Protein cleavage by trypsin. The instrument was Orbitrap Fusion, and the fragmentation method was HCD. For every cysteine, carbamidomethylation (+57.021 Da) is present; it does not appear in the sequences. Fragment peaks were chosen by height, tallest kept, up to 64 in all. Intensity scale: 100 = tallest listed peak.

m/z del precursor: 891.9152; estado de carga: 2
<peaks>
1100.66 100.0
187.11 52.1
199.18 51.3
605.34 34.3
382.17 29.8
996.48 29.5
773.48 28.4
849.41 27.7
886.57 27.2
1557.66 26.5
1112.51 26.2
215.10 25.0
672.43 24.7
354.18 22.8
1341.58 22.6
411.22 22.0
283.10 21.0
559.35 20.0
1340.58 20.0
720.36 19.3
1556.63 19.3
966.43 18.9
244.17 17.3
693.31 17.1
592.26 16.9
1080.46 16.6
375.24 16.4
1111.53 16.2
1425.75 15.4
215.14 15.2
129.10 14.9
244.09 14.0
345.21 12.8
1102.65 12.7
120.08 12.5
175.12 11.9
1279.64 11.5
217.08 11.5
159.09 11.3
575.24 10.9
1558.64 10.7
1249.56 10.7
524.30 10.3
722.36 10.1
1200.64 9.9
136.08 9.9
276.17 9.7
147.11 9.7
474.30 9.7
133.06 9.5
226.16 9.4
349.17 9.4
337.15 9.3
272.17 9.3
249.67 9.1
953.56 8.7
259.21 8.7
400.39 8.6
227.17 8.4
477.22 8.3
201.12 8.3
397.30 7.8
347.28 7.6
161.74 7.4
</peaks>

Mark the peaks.
199.18 [a2] | 605.34 [y5] | 996.48 [y8] | 849.41 [y7] | 1341.58 [y11 isotope] | 1340.58 [y11] | 720.36 [y6] | 1556.63 [y13] | 375.24 [y3] | 1111.53 [y9] | 120.08 [immonium F] | 175.12 [y1] | 276.17 [y2] | 474.30 [y4] | 227.17 [b2]

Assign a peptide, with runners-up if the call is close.
LISENDDFEDMVVTR (0.99)

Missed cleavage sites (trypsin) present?
The peptide contains none.

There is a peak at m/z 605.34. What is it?
m/z 605.34 is labelled y5, which refers to the last 5 residues (MVVTR), charge 1+.

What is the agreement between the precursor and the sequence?
The calculated m/z is 891.9144, so the error is +0.9 ppm.

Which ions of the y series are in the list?
y1, y2, y3, y4, y5, y6, y7, y8, y9, y11 and y13.